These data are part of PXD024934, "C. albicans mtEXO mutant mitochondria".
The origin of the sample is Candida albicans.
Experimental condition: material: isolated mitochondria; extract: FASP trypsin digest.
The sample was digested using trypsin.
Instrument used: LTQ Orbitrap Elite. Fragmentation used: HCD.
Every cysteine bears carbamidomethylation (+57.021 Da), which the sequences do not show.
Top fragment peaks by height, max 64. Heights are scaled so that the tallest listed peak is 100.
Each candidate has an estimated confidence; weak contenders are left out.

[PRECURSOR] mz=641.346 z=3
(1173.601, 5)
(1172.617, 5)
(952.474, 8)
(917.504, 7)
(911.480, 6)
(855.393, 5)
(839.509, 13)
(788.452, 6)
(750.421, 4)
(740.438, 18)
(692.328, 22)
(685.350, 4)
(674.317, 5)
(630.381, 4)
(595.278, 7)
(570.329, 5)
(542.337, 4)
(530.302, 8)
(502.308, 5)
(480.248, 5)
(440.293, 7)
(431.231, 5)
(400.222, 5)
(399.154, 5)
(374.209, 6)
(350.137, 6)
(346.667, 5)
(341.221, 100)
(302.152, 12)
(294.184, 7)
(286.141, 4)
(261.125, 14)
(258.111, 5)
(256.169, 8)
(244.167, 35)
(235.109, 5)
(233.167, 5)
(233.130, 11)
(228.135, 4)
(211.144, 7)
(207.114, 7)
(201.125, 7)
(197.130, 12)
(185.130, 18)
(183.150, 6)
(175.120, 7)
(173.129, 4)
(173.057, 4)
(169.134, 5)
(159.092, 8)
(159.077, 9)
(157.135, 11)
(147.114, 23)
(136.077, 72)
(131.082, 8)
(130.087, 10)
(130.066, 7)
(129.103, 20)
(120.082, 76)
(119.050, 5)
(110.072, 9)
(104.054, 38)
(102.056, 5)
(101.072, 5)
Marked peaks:
| m/z | ion |
|---|---|
| 147.114 | y1 +K |
| 244.167 | y2 +P |
| 341.221 | y3 +P |
| 440.293 | y4 +V |
| 750.421 | y6 +FY |
| 952.474 | y8 +SD |
| 197.130 | b2 +VP |
| 570.329 | b5 +LPY |
| 740.438 | b7 +IG |
| 839.509 | b8 +V |
| 1172.617 | b11 +MSD |
| 129.103 | y1-18 |
| 130.087 | y1-17 |
| 169.134 | a2 |
| 542.337 | a5 |
| 183.150 | internal PL-28 |
| 211.144 | internal PL |
| 233.130 | internal PY-28 |
| 261.125 | internal PY |
| 294.184 | internal VPP |
| 350.137 | internal SDF |
| 374.209 | internal LPY |
| 431.231 | internal PYIG |
| 530.302 | internal PYIGV |
| 104.054 | imm(M) |
| 120.082 | imm(F) |
| 136.077 | imm(Y) |
Rank 1: VPLPYIGVMSDFYVPPK
P(correct): 99%
Modified residues: none | Elemental formula: C94H140N18O23S | Intensity explained: 68% | Bond coverage: 10 of 16 | From protein: Uncharacterized protein (CAALFM_C306050CA, A0A1D8PKI6) | Position in protein: 54-70 | Taxon: Candida albicans